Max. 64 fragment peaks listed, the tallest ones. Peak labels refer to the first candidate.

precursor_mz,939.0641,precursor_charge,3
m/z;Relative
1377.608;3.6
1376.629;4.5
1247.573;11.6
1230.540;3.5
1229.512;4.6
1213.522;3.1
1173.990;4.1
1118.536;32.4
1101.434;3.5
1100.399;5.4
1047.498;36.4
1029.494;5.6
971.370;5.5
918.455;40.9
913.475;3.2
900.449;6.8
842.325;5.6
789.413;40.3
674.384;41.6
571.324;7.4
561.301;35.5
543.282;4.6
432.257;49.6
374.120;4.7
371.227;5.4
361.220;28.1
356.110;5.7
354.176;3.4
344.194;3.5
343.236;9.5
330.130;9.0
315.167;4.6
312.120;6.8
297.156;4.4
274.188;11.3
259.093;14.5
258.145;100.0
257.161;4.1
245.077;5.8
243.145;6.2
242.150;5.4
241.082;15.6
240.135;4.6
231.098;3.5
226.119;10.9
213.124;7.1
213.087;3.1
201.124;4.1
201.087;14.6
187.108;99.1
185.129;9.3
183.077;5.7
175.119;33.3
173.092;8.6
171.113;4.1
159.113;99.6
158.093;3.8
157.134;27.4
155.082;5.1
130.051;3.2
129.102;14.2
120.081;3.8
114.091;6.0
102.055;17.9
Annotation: 175.119 y1; 274.188 y2; 361.220 y3; 432.257 y4; 561.301 y5; 674.384 y6; 789.413 y7; 918.455 y8; 1047.498 y9; 1118.536 y10; 1247.573 y11; 1376.629 y12; 187.108 b2; 258.145 b3; 371.227 b4; 913.475 b10; 158.093 y1-NH3; 257.161 y2-NH3; 344.194 y3-NH3; 900.449 y8-H2O; 1029.494 y9-H2O; 1230.540 y11-NH3; 1173.990 y22-H3PO4(2+); 240.135 b3-H2O; 159.113 a2; 343.236 a4; 157.134 internal AI-CO; 171.113 internal VA; 173.092 internal EA-CO; 183.077 internal EA-H2O; 185.129 internal AI; 201.087 internal EA; 231.098 internal EE-CO; 241.082 internal EE-H2O; 242.150 internal AIG; 243.145 internal NK; 245.077 internal DE; 259.093 internal EE; 312.120 internal EEA-H2O; 330.130 internal EEA; 356.110 internal DEE-H2O; 374.120 internal DEE; 102.055 immonium E
Proposed sequence: SVAIGANKGDS[Phospho]DDEEEAEEDLEASVR [confident]
Modified residues: phosphorylation on S11; Chemical formula: C109H176N31O54P; Calculated mass: 2814.1717 Da; Precursor error: -0.4 ppm; Bonds covered: 16 of 25; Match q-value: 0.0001; Source protein: Chromatin remodeling complex subunit (arp-5, Q7S9F3); Position in protein: 549-574; Protein's organism: Neurospora crassa; Neutral mass: 2814.170 Da

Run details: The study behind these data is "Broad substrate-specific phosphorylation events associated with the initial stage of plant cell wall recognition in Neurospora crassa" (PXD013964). Source species: Neurospora crassa. Conditions of this sample: strain: FGSC 2489; genotype: wild type; medium: Vogel's salts, pre-grown on 2% sucrose; treatment: cellobiose; dose: 0.5%; time: 2 minute; extract: IMAC phosphopeptide enrichment. The peptides result from digestion with trypsin. Instrument: Q Exactive.